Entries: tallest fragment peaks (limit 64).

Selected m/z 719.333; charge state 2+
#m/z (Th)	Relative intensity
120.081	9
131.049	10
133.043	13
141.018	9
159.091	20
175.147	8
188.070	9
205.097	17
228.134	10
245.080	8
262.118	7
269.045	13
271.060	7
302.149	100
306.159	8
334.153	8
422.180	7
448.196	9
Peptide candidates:
1) WFNLAVGSTC(cam)PW [likely]
Observed mass: 1436.651 Da
Labelled peaks:
y(2) 302.149
imm W 159.091
y(1) 205.097
imm C(cam) 133.043
int NL 228.134
imm F 120.081
b(3) 448.196
b(2) 334.153
a(2) 306.159
int FN 262.118

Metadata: The sample under study is from Rattus norvegicus. Conditions of this sample: method: nanoLC-MS/MS, data-dependent acquisition, label-free. The proteins had been digested by trypsin.